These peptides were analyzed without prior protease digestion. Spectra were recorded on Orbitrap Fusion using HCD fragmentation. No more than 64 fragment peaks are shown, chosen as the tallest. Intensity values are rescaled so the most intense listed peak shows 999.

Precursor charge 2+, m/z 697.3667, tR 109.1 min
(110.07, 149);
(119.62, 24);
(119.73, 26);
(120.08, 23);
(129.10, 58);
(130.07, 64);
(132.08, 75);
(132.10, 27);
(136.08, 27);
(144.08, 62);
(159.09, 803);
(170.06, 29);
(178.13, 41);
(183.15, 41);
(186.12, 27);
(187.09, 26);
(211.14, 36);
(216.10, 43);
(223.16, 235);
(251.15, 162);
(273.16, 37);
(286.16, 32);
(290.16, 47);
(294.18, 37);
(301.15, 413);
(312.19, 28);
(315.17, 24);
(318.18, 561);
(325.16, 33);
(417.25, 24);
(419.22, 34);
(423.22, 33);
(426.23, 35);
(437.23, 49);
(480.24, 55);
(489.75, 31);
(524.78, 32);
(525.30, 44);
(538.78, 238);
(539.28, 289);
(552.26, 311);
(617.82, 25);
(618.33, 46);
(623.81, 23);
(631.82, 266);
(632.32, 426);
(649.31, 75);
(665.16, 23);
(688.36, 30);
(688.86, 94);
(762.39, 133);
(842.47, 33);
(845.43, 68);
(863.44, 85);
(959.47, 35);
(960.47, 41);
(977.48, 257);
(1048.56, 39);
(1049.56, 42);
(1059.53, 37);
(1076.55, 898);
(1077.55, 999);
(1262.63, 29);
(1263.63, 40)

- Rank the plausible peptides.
  HIWDPLTNVWI [confident]

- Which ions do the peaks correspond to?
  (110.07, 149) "H immonium";
(119.62, 24) "n/a";
(119.73, 26) "n/a";
(120.08, 23) "n/a";
(129.10, 58) "n/a";
(130.07, 64) "n/a";
(132.08, 75) "n/a";
(132.10, 27) "y1";
(136.08, 27) "n/a";
(144.08, 62) "n/a";
(159.09, 803) "W immonium";
(170.06, 29) "n/a";
(178.13, 41) "n/a";
(183.15, 41) "int PL-CO";
(186.12, 27) "n/a";
(187.09, 26) "n/a";
(211.14, 36) "int PL";
(216.10, 43) "int TN";
(223.16, 235) "a2";
(251.15, 162) "b2";
(273.16, 37) "n/a";
(286.16, 32) "int VW";
(290.16, 47) "n/a";
(294.18, 37) "int PLT-H2O";
(301.15, 413) "n/a";
(312.19, 28) "int PLT";
(315.17, 24) "int TNV";
(318.18, 561) "y2";
(325.16, 33) "b5^2+";
(417.25, 24) "y3";
(419.22, 34) "b3-H2O";
(423.22, 33) "b7-H2O^2+";
(426.23, 35) "int PLTN";
(437.23, 49) "b3";
(480.24, 55) "b8-H2O^2+";
(489.75, 31) "n/a";
(524.78, 32) "n/a";
(525.30, 44) "n/a";
(538.78, 238) "b9^2+";
(539.28, 289) "b9^2+ 13C";
(552.26, 311) "b4";
(617.82, 25) "n/a";
(618.33, 46) "n/a";
(623.81, 23) "n/a";
(631.82, 266) "b10^2+";
(632.32, 426) "n/a";
(649.31, 75) "b5";
(665.16, 23) "n/a";
(688.36, 30) "precursor-H2O^2+";
(688.86, 94) "n/a";
(762.39, 133) "b6";
(842.47, 33) "y7";
(845.43, 68) "b7-H2O";
(863.44, 85) "b7";
(959.47, 35) "b8-H2O";
(960.47, 41) "n/a";
(977.48, 257) "b8";
(1048.56, 39) "a9";
(1049.56, 42) "a9 13C";
(1059.53, 37) "b9-NH3";
(1076.55, 898) "b9";
(1077.55, 999) "b9 13C";
(1262.63, 29) "b10";
(1263.63, 40) "b10 13C"

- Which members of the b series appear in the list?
  b2, b3, b4, b5, b6, b7, b8, b9 and b10.

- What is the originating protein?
  Kelch-like protein 23 (KLHL23, Q8NBE8), residues 290 to 300.

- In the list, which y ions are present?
  y1, y2, y3 and y7.